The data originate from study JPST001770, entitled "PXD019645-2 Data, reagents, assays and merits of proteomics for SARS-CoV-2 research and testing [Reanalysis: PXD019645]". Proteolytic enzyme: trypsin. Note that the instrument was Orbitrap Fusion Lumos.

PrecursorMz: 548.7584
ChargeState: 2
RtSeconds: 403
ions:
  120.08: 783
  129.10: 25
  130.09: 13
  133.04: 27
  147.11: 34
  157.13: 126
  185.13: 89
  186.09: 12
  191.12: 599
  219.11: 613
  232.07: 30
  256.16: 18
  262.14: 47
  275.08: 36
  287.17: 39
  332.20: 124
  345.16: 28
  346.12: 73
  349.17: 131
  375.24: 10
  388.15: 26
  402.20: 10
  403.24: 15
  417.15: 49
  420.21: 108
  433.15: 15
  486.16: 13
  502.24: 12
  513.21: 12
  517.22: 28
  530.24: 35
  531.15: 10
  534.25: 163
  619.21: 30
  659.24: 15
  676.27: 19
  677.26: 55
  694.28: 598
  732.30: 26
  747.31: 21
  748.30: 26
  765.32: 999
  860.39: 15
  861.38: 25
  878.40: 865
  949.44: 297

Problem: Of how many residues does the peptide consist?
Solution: 10 residues.

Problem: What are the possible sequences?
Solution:
1. FALAC(+57.02)NASDK (confidence 99%)

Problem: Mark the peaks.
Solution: 147.11 -> y1 +K, 262.14 -> y2 +D, 349.17 -> y3 +S, 420.21 -> y4 +A, 534.25 -> y5 +N, 694.28 -> y6 +C(+57.02), 765.32 -> y7 +A, 878.40 -> y8 +L, 949.44 -> y9 +A, 219.11 -> b2 +FA, 332.20 -> b3 +L, 403.24 -> b4 +A, 129.10 -> y1-H2O, 130.09 -> y1-NH3, 402.20 -> y4-H2O, 517.22 -> y5-NH3, 676.27 -> y6-H2O, 677.26 -> y6-NH3, 747.31 -> y7-H2O, 748.30 -> y7-NH3, 860.39 -> y8-H2O, 861.38 -> y8-NH3, 191.12 -> a2, 375.24 -> a4, 157.13 -> int(AL-CO), 185.13 -> int(AL), 186.09 -> int(NA), 232.07 -> int(AC(+57.02)), 256.16 -> int(ALA), 275.08 -> int(C(+57.02)N), 345.16 -> int(LAC(+57.02)), 346.12 -> int(AC(+57.02)N), 417.15 -> int(AC(+57.02)NA), 433.15 -> int(C(+57.02)NAS), 120.08 -> imm F, 133.04 -> imm C(cam)

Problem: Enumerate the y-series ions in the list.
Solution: y1, y2, y3, y4, y5, y6, y7, y8 and y9.

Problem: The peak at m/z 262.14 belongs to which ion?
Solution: m/z 262.14: y2, the last 2 residues (DK), charge 1+.

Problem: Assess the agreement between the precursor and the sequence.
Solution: Since the calculated m/z is 548.7582, the error works out to +0.3 ppm.